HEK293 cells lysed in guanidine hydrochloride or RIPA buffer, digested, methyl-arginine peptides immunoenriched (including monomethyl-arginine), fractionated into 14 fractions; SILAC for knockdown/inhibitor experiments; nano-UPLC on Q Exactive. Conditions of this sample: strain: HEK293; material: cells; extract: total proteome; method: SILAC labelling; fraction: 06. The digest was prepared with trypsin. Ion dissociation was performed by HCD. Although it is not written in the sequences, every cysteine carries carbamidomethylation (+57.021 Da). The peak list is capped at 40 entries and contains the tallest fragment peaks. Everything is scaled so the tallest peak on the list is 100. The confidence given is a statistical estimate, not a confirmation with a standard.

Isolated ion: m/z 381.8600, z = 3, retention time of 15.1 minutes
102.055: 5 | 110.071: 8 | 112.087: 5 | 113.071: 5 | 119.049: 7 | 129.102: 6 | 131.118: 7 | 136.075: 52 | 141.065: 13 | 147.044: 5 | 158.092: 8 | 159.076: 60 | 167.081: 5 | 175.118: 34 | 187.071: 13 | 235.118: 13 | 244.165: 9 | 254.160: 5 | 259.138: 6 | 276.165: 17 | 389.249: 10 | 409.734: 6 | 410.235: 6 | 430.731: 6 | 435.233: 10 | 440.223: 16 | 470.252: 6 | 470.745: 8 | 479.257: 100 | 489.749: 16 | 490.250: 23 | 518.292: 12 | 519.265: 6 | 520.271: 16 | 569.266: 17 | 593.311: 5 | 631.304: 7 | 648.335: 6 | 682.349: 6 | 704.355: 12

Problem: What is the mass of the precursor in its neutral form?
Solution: M = (m/z − 1.00728) × 3 = 1142.558 Da.

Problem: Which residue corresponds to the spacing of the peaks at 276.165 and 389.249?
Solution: The difference is 113.084, which corresponds to leucine or isoleucine (L/I), residue mass 113.084.

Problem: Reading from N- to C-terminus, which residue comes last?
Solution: R = arginine.

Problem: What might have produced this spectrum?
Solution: DAPRADEITR
Reliability: 90%

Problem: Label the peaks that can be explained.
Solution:
- 102.055: immonium E
- 112.087: immonium R-NH3
- 158.092: y1-NH3
- 159.076: a2
- 175.118: y1
- 187.071: b2
- 254.160: int PR
- 259.138: y2-NH3
- 276.165: y2
- 389.249: y3
- 430.731: y7++
- 440.223: b4
- 470.252: y8-H2O++
- 470.745: y8-NH3++
- 479.257: y8++
- 518.292: y4
- 569.266: int PRADE
- 682.349: int PRADEI
- 704.355: y6

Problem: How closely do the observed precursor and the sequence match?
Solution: The deviation from the calculated m/z of 381.8633 is -8.6 ppm.